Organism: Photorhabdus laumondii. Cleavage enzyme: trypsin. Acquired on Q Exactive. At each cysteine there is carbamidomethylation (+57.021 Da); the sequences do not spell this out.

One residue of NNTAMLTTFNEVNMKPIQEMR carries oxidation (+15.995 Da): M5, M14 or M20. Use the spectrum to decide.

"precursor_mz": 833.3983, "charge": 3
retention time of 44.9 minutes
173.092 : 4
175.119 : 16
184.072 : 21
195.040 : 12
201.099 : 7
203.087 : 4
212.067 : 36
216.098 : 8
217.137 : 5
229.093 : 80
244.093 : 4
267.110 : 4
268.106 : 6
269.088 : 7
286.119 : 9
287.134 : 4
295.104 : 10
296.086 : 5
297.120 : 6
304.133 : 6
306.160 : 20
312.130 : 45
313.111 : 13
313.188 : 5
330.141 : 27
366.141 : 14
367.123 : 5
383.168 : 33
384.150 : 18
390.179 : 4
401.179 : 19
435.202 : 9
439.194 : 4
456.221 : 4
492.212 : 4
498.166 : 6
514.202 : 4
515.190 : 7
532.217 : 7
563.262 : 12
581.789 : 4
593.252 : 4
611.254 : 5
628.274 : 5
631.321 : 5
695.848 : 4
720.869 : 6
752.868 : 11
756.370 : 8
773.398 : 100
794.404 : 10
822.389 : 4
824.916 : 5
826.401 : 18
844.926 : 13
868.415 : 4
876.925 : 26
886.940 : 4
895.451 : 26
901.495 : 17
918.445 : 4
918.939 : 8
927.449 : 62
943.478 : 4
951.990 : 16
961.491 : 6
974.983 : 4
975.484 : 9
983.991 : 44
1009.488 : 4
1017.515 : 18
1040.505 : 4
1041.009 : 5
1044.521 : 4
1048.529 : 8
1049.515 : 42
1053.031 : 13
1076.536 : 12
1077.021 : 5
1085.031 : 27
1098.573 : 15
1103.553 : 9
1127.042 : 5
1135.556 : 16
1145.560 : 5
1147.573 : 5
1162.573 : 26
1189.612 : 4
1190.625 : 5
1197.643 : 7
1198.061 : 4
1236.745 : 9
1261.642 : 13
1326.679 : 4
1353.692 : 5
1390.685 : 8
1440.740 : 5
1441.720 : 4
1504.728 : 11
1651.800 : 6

Fits M14, not M20: y2 at 306.160, y6 at 773.398 and y7 at 901.495. A modification at M14 accounts for y14++ at 876.925, y15++ at 927.449 and y16++ at 983.991, whereas one at M5 does not. So it is M14: NNTAMLTTFNEVNM(ox)KPIQEMR.

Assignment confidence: confident, 99%
Peaks accounted for: 175.119 (y1); 306.160 (y2); 435.202 (y3); 563.262 (y4); 773.398 (y6); 901.495 (y7); 1048.529 (y8); 1162.573 (y9); 581.789 (y9++); 1261.642 (y10); 631.321 (y10++); 1390.685 (y11); 695.848 (y11++); 1504.728 (y12); 752.868 (y12++); 1651.800 (y13); 826.401 (y13++); 876.925 (y14++); 927.449 (y15++); 983.991 (y16++); 1049.515 (y17++); 1085.031 (y18++); 1135.556 (y19++); 229.093 (b2); 330.141 (b3); 401.179 (b4); 532.217 (b5); 756.370 (y6-NH3); 1098.573 (y9-CH4SO); 1197.643 (y10-CH4SO); 1326.679 (y11-CH4SO); 1440.740 (y12-CH4SO); 720.869 (y12-CH4SO++); 794.404 (y13-CH4SO++); 844.926 (y14-CH4SO++); 868.415 (y14-NH3++); 895.451 (y15-CH4SO++); 918.445 (y15-H2O++); 918.939 (y15-NH3++); 951.990 (y16-CH4SO++); 974.983 (y16-H2O++); 975.484 (y16-NH3++); 1017.515 (y17-CH4SO++); 1040.505 (y17-H2O++); 1053.031 (y18-CH4SO++); 1103.553 (y19-CH4SO++); 1127.042 (y19-NH3++); 212.067 (b2-NH3); 312.130 (b3-H2O); 313.111 (b3-NH3); 383.168 (b4-H2O); 384.150 (b4-NH3); 515.190 (b5-NH3); 628.274 (b6-NH3); 201.099 (a2); 173.092 (internal TA); 203.087 (internal AM); 216.098 (internal NT); 244.093 (internal NE); 286.119 (internal TAM-H2O); 287.134 (internal NTA); 304.133 (internal TAM); 390.179 (internal NM(ox)K); 492.212 (internal TFNE); 1041.009 (y17-H2O++ M+1); 1441.720 (y12-CH4SO M+1)